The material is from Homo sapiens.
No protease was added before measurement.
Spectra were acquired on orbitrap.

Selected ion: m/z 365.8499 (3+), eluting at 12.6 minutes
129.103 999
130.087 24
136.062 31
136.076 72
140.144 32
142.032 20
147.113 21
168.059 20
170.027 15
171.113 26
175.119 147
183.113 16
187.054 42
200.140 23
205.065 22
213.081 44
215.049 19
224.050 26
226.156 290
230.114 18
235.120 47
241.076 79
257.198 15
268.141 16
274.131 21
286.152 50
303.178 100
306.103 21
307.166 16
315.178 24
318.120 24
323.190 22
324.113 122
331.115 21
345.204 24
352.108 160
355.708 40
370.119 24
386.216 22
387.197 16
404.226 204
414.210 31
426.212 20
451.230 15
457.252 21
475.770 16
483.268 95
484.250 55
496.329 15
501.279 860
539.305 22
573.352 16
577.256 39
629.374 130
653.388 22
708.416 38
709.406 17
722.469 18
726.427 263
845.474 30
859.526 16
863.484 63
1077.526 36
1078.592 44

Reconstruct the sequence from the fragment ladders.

The 3+ precursor ion, m/z 365.8499, has neutral mass 1094.528 Da.

We read the y series from the C-terminus, starting from water plus a proton (19.018):
y1 175.119: +156.101 = R
y2 303.178: +128.059 = Q
y3 404.226: +101.048 = T
y4 501.279: +97.053 = P
y5 629.374: +128.095 = K
y6 726.427: +97.053 = P
y7 863.484: +137.057 = H
MH+ minus the last y ion: 232.05 = a gap (could be C + E, in either order)

What the steps support is [232.05 Da]HPKPTQR; they leave the rest open.

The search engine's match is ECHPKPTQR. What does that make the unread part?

- EC: calculated 232.052, observed 232.05
Calculated mass 1094.529 Da; observed 1094.528 Da.

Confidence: very strong, 99%
Assignments: 175.119 (y1), 303.178 (y2), 404.226 (y3), 501.279 (y4), 629.374 (y5), 726.427 (y6), 863.484 (y7), 370.119 (b3), 286.152 (y2-NH3), 386.216 (y3-H2O), 387.197 (y3-NH3), 483.268 (y4-H2O), 484.250 (y4-NH3), 708.416 (y6-H2O), 709.406 (y6-NH3), 845.474 (y7-H2O), 215.049 (b2-H2O), 352.108 (b3-H2O), 577.256 (b5-H2O), 205.065 (a2), 213.081 (int CH-CO), 226.156 (int PK), 230.114 (int TQ), 235.120 (int HP), 241.076 (int CH)